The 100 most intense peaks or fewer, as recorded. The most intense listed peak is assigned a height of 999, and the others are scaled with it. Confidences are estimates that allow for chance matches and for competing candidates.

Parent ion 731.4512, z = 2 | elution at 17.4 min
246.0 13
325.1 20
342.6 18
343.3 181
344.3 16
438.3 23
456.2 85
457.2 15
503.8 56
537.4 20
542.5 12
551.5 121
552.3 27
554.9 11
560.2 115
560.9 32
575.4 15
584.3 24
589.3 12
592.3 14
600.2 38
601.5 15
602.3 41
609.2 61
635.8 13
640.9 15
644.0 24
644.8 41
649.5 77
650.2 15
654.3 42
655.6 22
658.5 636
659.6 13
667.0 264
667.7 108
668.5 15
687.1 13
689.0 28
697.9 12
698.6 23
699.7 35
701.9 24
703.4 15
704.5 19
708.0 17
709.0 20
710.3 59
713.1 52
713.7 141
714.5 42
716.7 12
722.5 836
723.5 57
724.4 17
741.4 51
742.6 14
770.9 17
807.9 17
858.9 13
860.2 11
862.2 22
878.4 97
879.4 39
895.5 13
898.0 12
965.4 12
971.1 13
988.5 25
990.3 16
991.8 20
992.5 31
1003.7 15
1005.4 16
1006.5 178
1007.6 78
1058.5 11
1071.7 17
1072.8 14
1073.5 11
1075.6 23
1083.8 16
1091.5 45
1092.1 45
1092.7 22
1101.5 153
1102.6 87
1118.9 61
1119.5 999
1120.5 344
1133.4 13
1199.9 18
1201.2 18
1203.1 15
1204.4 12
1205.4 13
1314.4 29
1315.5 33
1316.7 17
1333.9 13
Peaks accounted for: y3 343.3; y4 456.2; y5 584.3; y9 992.5; y12^2+ 667.0; b6 654.3; b7 741.4; b8 878.4; b9 1006.5; b10 1119.5; b10^2+ 560.2; b12^2+ 658.5; y3-H2O 325.1; y4-H2O 438.3; b9-H2O 988.5; b10-H2O 1101.5; b10-H2O^2+ 551.5; precursor-H2O^2+ 722.5; y4 M+1 457.2; b9 M+1 1007.6; b10-H2O M+1 1102.6; b10 M+1 1120.5
Top candidate: EALRLASHKLPVK
Match probability: 99%
PTMs: none; Mass error: +3.5 ppm; Share of listed intensity explained: 68%; Bond coverage: 8 of 12; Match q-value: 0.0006; Protein match: Large ribosomal subunit protein uL16 (rplP, A0A2T5IP78); Location: 116-128; Residues whose order the peaks leave open: A2-R4, L5-A6, P11-V12

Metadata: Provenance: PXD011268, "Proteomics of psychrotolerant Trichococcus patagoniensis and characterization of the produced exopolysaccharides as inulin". The analysed material came from Trichococcus patagoniensis. Sample conditions: strain: DSM 18806T; material: cells; treatment: growth at 0 °C; extract: French press lysate, in-gel tryptic digest; fraction: gel slice d. The digesting enzyme was trypsin. The fragmentation method was CID, and the measurements were made on LTQ Orbitrap. Fragment masses are of low resolution, good to about 0.5 m/z.